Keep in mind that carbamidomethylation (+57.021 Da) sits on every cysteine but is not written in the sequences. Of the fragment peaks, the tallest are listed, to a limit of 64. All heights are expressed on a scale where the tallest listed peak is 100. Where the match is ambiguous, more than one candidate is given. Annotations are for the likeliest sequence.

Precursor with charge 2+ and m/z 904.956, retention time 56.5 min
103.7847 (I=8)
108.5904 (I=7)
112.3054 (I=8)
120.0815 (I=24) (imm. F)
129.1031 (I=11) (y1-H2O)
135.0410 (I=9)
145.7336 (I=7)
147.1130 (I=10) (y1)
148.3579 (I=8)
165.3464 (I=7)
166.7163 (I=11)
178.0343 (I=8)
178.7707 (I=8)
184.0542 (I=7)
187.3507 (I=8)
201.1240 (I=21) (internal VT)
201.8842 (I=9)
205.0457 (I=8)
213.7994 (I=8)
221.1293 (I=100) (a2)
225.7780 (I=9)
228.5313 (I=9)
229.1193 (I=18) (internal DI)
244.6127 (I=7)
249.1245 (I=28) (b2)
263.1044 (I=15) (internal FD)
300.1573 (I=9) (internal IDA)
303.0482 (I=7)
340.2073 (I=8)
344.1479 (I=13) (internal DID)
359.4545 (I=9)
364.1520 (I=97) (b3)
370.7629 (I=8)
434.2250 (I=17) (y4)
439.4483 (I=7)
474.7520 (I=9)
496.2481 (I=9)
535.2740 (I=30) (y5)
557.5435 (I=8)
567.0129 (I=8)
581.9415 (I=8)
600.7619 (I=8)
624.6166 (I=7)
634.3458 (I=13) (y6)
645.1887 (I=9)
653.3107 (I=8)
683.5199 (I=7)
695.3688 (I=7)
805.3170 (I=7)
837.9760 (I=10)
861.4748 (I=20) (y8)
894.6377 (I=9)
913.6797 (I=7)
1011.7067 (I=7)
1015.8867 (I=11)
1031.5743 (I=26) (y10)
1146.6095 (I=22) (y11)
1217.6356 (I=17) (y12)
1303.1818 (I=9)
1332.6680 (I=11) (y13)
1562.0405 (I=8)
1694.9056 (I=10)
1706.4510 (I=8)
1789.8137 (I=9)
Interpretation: TFDIDAN[Deamidated]GILNVTATDK (prob. 99%)
Modified residues: deamidation on N7; Elemental formula: C78H125N19O30; Calculated mass: 1807.8840 Da; Observed mass: 1807.897 Da; Order not shown by the fragments: T1-F2, G8-I9, L10-N11, A14-D16

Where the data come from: Sampled organism(s): Homo sapiens. The experiment used HCD for fragmentation.